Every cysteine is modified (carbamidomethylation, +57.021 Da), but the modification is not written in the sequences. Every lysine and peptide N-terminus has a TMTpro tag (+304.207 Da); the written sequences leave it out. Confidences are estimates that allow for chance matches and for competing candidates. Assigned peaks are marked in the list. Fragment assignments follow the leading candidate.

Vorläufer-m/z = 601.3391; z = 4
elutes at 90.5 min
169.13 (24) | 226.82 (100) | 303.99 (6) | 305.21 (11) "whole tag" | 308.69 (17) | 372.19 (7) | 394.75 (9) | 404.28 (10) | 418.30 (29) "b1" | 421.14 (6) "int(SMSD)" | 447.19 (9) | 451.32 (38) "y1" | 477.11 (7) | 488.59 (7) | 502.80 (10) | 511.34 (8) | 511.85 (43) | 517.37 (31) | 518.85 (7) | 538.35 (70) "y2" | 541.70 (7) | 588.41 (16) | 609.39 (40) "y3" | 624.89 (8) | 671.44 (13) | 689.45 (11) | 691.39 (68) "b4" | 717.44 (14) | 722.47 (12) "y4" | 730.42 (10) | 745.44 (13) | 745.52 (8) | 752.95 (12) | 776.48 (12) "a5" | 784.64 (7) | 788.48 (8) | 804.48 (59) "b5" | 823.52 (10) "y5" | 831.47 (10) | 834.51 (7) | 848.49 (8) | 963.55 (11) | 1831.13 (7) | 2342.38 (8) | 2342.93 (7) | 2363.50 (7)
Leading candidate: LESGLLSMSDLETLASK, 99%
Modified residues: only the fixed ones; Molecular formula: C92[13C]14H182N20[15N]4O35S; Monoisotopic mass: 2401.3271 Da; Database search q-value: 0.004; Measured neutral mass: 2401.327 Da

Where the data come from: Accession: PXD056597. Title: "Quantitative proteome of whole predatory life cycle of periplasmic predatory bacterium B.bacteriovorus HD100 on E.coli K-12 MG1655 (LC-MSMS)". The sample material stems from Bdellovibrio bacteriovorus HD100. The sample: strain: HD100 and K-12 MG1655; material: cell pellet; genotype: wild type; medium: Ca/HEPES buffer. Enzyme used for proteolysis: trypsin. The instrument was Orbitrap Fusion Lumos.